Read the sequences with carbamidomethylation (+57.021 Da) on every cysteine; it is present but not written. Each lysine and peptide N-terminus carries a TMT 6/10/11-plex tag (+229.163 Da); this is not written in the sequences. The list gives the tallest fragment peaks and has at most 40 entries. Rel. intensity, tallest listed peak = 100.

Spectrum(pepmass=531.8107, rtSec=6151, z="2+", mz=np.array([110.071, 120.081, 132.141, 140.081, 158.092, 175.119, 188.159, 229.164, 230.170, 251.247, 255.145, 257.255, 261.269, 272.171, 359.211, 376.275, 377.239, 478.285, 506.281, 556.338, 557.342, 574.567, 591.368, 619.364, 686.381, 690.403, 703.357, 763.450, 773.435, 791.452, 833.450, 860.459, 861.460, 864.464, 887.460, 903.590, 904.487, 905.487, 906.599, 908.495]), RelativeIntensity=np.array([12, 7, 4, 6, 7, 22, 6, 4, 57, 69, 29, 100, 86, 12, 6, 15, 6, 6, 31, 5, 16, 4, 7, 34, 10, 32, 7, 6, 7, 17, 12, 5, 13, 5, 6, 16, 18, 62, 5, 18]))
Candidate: FEIATPR, 0.99
Intensity explained: 39%
Backbone bonds with an ion: 6 of 6
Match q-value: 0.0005
Peak assignments:
mz,ion
230.170,intact tag
619.364,b3
690.403,b4
506.281,b2
255.145,y2-NH3
175.119,y1
791.452,b5
557.342,y5
272.171,y2
686.381,y6
158.092,y1-NH3
120.081,immonium F
773.435,b5-H2O
591.368,a3
377.239,b1
763.450,a5
478.285,a2

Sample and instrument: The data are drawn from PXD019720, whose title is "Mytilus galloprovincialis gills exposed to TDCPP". The sample material stems from Mytilus galloprovincialis. Experimental condition: run type: fraction series; material: gills; mixed conditions: control, solvent control (acetone) and TDCPP 10 µg/L at 7 and 28 days; extract: high pH reversed-phase peptide fraction; fraction: fraction 5. Digestion of the proteins employed trypsin. MS used: LTQ Orbitrap Elite.